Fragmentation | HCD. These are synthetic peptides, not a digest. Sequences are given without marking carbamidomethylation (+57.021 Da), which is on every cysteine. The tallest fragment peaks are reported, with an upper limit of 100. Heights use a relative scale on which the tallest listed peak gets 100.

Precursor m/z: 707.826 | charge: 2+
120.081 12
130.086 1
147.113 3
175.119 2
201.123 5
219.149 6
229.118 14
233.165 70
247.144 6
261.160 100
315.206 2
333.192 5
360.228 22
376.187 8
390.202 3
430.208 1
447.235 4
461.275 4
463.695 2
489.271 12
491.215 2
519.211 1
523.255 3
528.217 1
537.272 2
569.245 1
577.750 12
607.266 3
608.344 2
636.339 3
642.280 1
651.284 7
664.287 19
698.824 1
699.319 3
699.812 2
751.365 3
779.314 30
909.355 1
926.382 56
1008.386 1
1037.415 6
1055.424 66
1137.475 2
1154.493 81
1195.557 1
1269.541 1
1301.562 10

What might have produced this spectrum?
IFVEFDGCNWK
Assignment confidence: firm, 99%
Could also be: none found

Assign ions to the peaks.
- b2, 261.160
- y9, 1154.493
- a2, 233.165
- y8, 1055.424
- y7, 926.382
- y6, 779.314
- b3, 360.228
- y5, 664.287
- VE internal, 229.118
- F immonium, 120.081
- y9++, 577.750
- b4, 489.271
- y10, 1301.562
- FVE internal, 376.187
- y10++, 651.284
- FV internal, 247.144
- y8-H2O, 1037.415
- FV-CO internal, 219.149
- VE-CO internal, 201.123
- y2, 333.192
- a4, 461.275
- y3, 447.235
- y4, 607.266
- y1, 147.113
- b6, 751.365
- FVEF internal, 523.255
- parent-NH3++, 699.319
- b5, 636.339
- y7++, 463.695
- a5, 608.344
- VEFD internal, 491.215
- y9-NH3, 1137.475
- parent-H2O++, 698.824
- y8++, 528.217
- y7-NH3, 909.355
- y3-NH3, 430.208
- y8-H2O++, 519.211
- y10-H2O++, 642.280
- y1-NH3, 130.086

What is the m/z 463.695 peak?
m/z 463.695 corresponds to y7++, i.e. the last 7 residues (FDGCNWK), charge 2+.

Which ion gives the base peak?
The signal at m/z 261.160 is annotated b2: the first 2 residues (IF), charge 1+.

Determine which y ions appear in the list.
y1, y2, y3, y4, y5, y6, y7, y8, y9 and y10.

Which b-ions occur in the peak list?
b2, b3, b4, b5 and b6.